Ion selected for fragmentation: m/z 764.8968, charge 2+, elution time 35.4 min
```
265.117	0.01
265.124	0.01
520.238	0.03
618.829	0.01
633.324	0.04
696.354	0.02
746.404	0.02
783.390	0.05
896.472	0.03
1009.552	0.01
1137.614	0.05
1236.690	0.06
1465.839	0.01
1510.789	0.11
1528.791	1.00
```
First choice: EYVQLISKYEEK
Confidence in the match: 0.99
Runners-up: none found
Chemical formula: C70H109N15O23
Calculated mass: 1527.7821 Da
Explained intensity: 90%
Bond coverage: 6 of 11
Protein: Olfactomedin 4 (OLFM4, F1MVJ8)
Species: Bos taurus
Fragment assignments: y(5) (696.354), y(6) +S (783.390), y(7) +I (896.472), y(8) +L (1009.552), y(9) +Q (1137.614), y(10) +V (1236.690), b(4) (520.238), b(5) +L (633.324), b(6) +I (746.404), a(2) (265.117), prec (1528.791)

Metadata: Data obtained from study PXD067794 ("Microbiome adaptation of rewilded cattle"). This one is from Bos taurus. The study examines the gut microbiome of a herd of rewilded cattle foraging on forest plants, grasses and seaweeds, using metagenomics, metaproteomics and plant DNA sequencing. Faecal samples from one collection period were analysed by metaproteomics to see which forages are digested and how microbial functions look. Sample conditions: material: feces; setting: rewilded free-ranging herd, forest and coastal foraging; extract: microbial cell protein, in-gel tryptic digest. Protease used: trypsin. Tandem mass spectra were obtained on timsTOF Pro.